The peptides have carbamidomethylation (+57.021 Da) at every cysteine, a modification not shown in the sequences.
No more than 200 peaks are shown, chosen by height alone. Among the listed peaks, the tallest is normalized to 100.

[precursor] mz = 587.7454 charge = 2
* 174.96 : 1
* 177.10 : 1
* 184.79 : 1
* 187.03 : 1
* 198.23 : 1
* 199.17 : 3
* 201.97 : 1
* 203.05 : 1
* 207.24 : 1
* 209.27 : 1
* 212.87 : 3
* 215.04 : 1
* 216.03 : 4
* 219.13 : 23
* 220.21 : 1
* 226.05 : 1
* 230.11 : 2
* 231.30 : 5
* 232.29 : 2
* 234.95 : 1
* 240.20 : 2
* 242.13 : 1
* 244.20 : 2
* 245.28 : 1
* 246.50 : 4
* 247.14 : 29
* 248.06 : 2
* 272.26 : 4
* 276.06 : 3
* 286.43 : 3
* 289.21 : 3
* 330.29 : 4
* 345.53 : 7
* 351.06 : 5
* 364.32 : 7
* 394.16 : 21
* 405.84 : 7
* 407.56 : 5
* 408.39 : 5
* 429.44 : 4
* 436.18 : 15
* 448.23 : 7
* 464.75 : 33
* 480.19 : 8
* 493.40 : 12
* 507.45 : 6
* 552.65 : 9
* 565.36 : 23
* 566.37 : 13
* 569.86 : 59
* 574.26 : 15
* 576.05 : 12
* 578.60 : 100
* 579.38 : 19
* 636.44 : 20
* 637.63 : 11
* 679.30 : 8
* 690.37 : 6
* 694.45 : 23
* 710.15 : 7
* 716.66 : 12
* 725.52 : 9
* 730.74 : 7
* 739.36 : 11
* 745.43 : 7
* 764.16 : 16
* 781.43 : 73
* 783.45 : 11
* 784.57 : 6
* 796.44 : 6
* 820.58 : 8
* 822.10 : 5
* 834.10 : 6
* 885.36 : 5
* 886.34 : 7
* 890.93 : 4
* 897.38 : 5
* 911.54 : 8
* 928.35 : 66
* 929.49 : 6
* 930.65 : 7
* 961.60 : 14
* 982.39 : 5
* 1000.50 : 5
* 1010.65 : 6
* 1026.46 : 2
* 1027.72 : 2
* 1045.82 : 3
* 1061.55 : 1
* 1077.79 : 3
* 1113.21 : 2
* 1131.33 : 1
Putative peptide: [Delta:H(2)C(2)]-GYFSEEM[Oxidation]NR (prob. 70%)
Annotated peaks: 578.60 precursor-H2O++, 781.43 y6, 928.35 y7, 464.75 y7++, 247.14 b2, 694.45 y5, 219.13 a2, 565.36 y4, 394.16 b3, 436.18 y3, 739.36 b6, 886.34 b7, 929.49 y7 M+1, 1000.50 b8, 982.39 b8-H2O, 272.26 y2-NH3, 289.21 y2

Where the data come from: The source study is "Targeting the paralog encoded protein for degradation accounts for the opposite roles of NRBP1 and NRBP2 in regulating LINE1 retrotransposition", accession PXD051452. organism=Homo sapiens. Conditions of this sample: strain: MCF-7; material: cells; extract: immunoprecipitate, in-gel trypsin digest. Protein digestion was performed with trypsin. Fragment m/z values are accurate only to about 0.5.